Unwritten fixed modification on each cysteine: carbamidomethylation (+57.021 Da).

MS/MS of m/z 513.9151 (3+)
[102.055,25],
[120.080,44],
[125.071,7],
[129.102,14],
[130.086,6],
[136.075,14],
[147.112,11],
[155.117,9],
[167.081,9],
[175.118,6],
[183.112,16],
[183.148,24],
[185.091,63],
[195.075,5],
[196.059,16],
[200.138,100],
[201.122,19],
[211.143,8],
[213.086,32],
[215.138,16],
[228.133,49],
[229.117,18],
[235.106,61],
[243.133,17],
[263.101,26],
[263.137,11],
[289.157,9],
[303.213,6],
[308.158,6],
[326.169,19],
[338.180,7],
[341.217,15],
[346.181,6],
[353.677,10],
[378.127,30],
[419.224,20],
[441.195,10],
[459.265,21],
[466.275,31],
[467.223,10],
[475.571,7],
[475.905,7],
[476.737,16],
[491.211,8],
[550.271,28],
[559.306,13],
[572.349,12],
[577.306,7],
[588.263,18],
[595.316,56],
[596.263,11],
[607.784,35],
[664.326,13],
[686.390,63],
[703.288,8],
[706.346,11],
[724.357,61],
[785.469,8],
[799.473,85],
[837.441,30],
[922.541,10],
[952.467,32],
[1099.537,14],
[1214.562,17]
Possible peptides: {"DPIDFDLEEYRK": "99%"}
Chemical formula: C69H102N16O24
Calculated monoisotopic mass: 1538.7253 Da
Error: -1.2 ppm
Explained intensity: 65%
Cleavages seen: 11 of 11
Measured neutral mass: 1538.723 Da
Stretches of unproven order: none
Peak annotations:
- 102.055: imm E
- 120.080: imm F
- 129.102: y1-H2O+
- 130.086: y1-NH3+
- 136.075: imm Y
- 147.112: y1+
- 183.148: int(PI-CO)
- 185.091: a2+
- 195.075: b2-H2O+
- 201.122: int(ID-CO)
- 211.143: int(PI)
- 213.086: b2+
- 215.138: int(LE-CO)
- 229.117: int(ID)
- 235.106: int(DF-CO)
- 243.133: int(LE)
- 263.101: int(DF)
- 289.157: y4-H2O++
- 303.213: y2+
- 308.158: b3-H2O+
- 326.169: b3+
- 353.677: y5-H2O++
- 378.127: int(DFD)
- 419.224: y6++
- 441.195: b4+
- 466.275: y3+
- 475.571: y11+++
- 475.905: y11+++ 13C
- 476.737: y7++
- 491.211: int(IDFD)
- 550.271: y8++
- 577.306: y4-H2O+
- 588.263: b5+
- 595.316: y4+
- 607.784: y9++
- 664.326: y10++
- 703.288: b6+
- 706.346: y5-H2O+
- 724.357: y5+
- 837.441: y6+
- 952.467: y7+
- 1099.537: y8+
- 1214.562: y9+

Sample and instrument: Taxonomy: Actinia fragacea. The peptides result from digestion with trypsin. Instrument: Q Exactive HF; fragmentation: HCD.